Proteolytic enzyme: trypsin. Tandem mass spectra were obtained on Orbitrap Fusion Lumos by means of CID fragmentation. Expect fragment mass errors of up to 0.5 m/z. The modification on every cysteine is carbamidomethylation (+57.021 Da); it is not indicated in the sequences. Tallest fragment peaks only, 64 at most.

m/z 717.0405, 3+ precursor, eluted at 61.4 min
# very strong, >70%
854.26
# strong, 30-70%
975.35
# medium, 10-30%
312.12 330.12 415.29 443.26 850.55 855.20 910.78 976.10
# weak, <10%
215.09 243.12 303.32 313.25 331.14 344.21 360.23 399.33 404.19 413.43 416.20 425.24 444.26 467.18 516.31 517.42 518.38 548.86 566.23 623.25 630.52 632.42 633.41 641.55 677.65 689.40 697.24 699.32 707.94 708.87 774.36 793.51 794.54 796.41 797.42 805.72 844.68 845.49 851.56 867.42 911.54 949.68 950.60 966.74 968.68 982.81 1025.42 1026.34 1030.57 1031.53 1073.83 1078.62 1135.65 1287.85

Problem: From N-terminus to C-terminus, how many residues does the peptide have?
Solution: 19 residues.

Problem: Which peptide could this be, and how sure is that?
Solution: VTEIPDGLLDKTAYDELTR 99%

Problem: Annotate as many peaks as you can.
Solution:
312.12,b3-H2O
330.12,b3
415.29,a4
425.24,b4-H2O
443.26,b4
444.26,b4 iso1
548.86,y9++
796.41,y6
854.26,y15++
867.42,y7
910.78,y16++
975.35,y17++